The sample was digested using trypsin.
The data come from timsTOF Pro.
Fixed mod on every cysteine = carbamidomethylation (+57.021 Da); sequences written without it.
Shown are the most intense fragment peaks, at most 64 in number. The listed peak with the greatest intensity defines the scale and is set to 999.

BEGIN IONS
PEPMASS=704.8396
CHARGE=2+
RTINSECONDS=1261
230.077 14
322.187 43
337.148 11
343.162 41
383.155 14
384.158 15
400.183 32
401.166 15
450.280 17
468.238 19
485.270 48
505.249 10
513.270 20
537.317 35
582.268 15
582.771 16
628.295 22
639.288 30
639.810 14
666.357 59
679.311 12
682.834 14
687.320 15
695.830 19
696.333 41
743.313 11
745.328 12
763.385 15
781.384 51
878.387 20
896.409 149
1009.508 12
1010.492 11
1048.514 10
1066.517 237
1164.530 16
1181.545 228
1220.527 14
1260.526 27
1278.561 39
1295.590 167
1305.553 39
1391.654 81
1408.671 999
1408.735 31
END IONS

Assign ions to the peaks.
y2+ +FR = 322.187, y3+ +K = 450.280, y4+ +S = 537.317, y5+ +E = 666.357, y6+ +D = 781.384, y7+ +D = 896.409, y8+ +L = 1009.508, y8++ = 505.249, y9+ +G = 1066.517, y10+ +N(deam) = 1181.545, y11+ +N = 1295.590, b3+ +LNN(deam) = 343.162, b4+ +G = 400.183, b5+ +L = 513.270, b6+ +D = 628.295, b7+ +D = 743.313, y9-H2O+ = 1048.514, y10-NH3+ = 1164.530, y10-H2O++ = 582.268, y11-NH3+ = 1278.561, y11-H2O++ = 639.288, b4-NH3+ = 383.155, a5+ = 485.270, precursor-H2O++ = 695.830, precursor-NH3++ = 696.333, precursor+ = 1408.671, int(NN(deam)) = 230.077, int(N(deam)GLD) = 401.166, y10-H2O++ 13C = 582.771

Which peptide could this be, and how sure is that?
LNN(deam)GLDDESKFR
Probability correct: 99%
Also possible: n/a

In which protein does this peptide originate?
25 kDa outer-membrane immunogenic protein (omp25, Q44664), residues 145 to 156.

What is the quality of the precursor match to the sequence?
Theoretical m/z 704.8388; mass error +1.2 ppm.

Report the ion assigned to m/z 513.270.
mz=513.270; ion=b5+; description=the first 5 residues (LNNGL), charge 1+

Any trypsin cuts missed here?
Missed cleavages: 1; C-terminal to K10.